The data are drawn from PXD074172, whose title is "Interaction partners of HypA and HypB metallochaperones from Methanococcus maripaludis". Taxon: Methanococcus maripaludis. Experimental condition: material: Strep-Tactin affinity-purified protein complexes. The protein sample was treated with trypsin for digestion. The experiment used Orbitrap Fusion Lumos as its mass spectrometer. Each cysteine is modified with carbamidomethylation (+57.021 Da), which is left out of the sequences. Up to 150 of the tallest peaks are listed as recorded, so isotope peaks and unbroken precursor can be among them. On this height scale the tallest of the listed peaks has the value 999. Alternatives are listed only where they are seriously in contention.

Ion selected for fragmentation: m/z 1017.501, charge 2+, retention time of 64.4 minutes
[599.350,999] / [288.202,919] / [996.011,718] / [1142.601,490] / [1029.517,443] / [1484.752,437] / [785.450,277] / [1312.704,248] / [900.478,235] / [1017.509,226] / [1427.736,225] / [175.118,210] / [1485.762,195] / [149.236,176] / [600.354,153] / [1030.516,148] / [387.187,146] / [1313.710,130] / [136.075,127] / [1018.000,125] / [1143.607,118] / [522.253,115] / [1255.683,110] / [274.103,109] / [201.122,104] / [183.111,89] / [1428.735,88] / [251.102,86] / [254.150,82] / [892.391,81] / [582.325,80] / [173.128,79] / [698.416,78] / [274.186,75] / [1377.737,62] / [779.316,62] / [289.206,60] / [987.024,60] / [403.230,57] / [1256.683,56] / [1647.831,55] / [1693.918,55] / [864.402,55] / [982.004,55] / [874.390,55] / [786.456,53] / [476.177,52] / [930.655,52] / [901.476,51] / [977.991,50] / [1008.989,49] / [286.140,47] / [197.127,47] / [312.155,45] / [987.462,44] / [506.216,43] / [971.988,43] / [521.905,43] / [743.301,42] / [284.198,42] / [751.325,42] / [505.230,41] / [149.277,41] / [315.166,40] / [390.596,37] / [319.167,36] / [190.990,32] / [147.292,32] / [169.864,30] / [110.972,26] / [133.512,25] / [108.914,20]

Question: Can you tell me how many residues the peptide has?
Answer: A total of 19 residues.

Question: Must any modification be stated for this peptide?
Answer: Yes. The peptide carries the following: deamidation on N7.

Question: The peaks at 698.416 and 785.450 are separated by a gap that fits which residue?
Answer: Subtraction gives 87.034, which matches the residue mass of serine (S) (87.032).

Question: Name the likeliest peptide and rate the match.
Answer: LSADYGN[Deamidated]GLIEDSVPVDLR, confident

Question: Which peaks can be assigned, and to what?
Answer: imm(Y) at 136.075, a2 at 173.128, y1 at 175.118, b2-H2O at 183.111, int(VP) at 197.127, b2 at 201.122, b3-H2O at 254.150, int(SAD) at 274.103, int(GLI) at 284.198, int(N[Deamidated]GL) at 286.140, y2 at 288.202, y2 isotope at 289.206, int(PVD) at 312.155, b4 at 387.187, y3 at 403.230, y5-NH3 at 582.325, y5 at 599.350, y5 isotope at 600.354, y6 at 698.416, a8 at 751.325, b8 at 779.316, y7 at 785.450, y7 isotope at 786.456, b9-H2O at 874.390, y8 at 900.478, y8 isotope at 901.476, precursor-NH3^2 at 1008.989, y9 at 1029.517, y9 isotope at 1030.516, y10 at 1142.601, y10 isotope at 1143.607, y11 at 1255.683, y11 isotope at 1256.683, y12 at 1312.704, y12 isotope at 1313.710, y13 at 1427.736, y13 isotope at 1428.735, y14 at 1484.752, y14 isotope at 1485.762, y15 at 1647.831

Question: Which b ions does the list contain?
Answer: b2, b4 and b8.

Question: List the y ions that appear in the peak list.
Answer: y1, y2, y3, y5, y6, y7, y8, y9, y10, y11, y12, y13, y14 and y15.

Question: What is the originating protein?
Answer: Archaeal Rqc2 homolog aRqcH (rqcH, A0A8T4H058), residues 397 to 415.

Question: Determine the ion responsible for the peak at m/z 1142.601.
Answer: At m/z 1142.601 the ion is y10, which denotes the last 10 residues (IEDSVPVDLR), charge 1+.